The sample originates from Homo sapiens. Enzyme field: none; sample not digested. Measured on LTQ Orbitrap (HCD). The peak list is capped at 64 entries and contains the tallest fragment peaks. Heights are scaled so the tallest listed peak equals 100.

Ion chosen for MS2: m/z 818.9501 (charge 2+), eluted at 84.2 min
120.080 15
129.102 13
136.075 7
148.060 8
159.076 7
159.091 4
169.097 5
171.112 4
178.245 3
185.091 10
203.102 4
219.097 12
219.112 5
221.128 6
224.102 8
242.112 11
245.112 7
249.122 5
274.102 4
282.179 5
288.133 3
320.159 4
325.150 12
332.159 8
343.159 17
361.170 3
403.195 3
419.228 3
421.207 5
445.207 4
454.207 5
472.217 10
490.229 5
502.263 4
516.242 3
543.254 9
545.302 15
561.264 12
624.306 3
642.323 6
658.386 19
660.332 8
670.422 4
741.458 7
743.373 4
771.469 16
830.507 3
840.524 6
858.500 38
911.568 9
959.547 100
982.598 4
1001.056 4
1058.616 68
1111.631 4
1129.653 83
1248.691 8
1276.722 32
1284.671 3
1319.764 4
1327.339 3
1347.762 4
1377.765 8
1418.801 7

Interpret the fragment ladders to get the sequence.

The neutral mass of the precursor (m/z 818.9501, 2+) is 1635.886 Da.

Stepping through the y ions from the C-terminus, beginning from water plus a proton (19.018):
y1 148.060: +129.042 = E
y2 219.097: +71.037 = A
y ion 545.302: +326.205 = a gap that this step does not resolve
y ion 658.386: +113.084 = L/I
y ion 771.469: +113.083 = L/I
y ion 858.500: +87.031 = S
y ion 959.547: +101.047 = T
y ion 1058.616: +99.069 = V
y ion 1129.653: +71.037 = A
y ion 1276.722: +147.069 = F
y ion 1377.765: +101.043 = T
Intact peptide (MH+) less the final y ion: 259.13 = possibly C + R, or K + M

b ladder as read from the N-terminus, with a proton (1.007) as the base:
b2 159.076: +158.069 = possibly A + S, or G + T
b4 361.170: +202.094 = possibly A + M, or C + V, or T + T
b ion 1248.691: +887.521 = a gap that this step does not resolve
b ion 1347.762: +99.071 = V
b ion 1418.801: +71.039 = A
Last b ion to whole peptide (MH+, less water): 200.08 = possibly A + E, or C + P

Across the two ladders, b 159.076 to the complement of y 1377.765: 101.06 = T
Across the two ladders, b 1248.691 to the complement of y 545.302: 156.09 = R

Together the steps give <158.069>TTFAVTSLLRVAAE, with each open stretch written as its mass. L stands for leucine or isoleucine, which have the same mass.

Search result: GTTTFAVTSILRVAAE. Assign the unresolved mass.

Gap 158.069 -> GT (158.069)
Whole peptide: calculated 1635.883 Da, measured 1635.886.

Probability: 0.99
Interpreted peaks: immonium F 120.080 | y1 148.060 | b2 159.076 | internal AV 171.112 | internal TT-H2O 185.091 | internal TT 203.102 | y2 219.097 | internal FA 219.112 | internal TF-CO 221.128 | b3-H2O 242.112 | internal TF 249.122 | internal TFA 320.159 | b4-H2O 343.159 | b4 361.170 | internal TFAV 419.228 | internal TTFA 421.207 | b5-H2O 490.229 | y5 545.302 | b6-H2O 561.264 | y6 658.386 | b7-H2O 660.332 | y7 771.469 | y8 858.500 | y9 959.547 | y10 1058.616 | y11 1129.653 | b12 1248.691 | y12 1276.722 | a13 1319.764 | b13 1347.762 | y13 1377.765 | b14 1418.801